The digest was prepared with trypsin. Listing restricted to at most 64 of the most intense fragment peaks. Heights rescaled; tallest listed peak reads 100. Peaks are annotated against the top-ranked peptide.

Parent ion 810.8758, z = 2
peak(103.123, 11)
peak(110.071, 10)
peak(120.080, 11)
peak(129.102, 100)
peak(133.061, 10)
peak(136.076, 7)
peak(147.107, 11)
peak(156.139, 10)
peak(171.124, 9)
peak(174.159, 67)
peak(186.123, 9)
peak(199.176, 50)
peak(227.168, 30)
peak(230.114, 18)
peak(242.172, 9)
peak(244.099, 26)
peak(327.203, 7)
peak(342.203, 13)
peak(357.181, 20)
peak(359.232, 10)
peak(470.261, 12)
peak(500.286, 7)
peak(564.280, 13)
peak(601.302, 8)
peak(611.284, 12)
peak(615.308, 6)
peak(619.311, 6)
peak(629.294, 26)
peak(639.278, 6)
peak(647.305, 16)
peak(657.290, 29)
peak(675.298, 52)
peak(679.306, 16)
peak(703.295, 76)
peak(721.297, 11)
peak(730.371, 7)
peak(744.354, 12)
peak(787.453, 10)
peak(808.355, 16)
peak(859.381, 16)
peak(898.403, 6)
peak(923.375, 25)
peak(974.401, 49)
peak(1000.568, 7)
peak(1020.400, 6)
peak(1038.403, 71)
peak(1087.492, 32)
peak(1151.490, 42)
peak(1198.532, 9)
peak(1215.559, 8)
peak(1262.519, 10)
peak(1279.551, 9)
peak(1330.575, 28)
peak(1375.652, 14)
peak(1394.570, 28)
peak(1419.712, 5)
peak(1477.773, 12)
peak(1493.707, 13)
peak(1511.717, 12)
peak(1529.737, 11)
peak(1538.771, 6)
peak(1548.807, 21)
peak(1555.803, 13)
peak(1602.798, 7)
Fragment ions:
  564.28 y4
  679.31 y5 +D
  808.36 y6 +E
  923.38 y7 +D
  1038.40 y8 +D
  1151.49 y9 +L
  1279.55 y10 +Q
  1394.57 y11 +D
  342.20 b3 +LLD
  470.26 b4 +Q
  500.29 y4-CH4SO
  615.31 y5-CH4SO
  744.35 y6-CH4SO
  859.38 y7-CH4SO
  974.40 y8-CH4SO
  1020.40 y8-H2O
  1087.49 y9-CH4SO
  1262.52 y10-NH3
  1330.58 y11-CH4SO
Candidate sequences:
#1 LLDQLDDEDEM[+15.9949]LR (0.99)
Mods: oxidation on M11
Elemental formula: C66H109N17O28S
Monoisotopic mass: 1619.7349 Da
Error: +1.3 ppm
Backbone bonds with an ion: 8 of 12
Precursor neutral mass: 1619.737 Da
Order taken from the database: E10-R13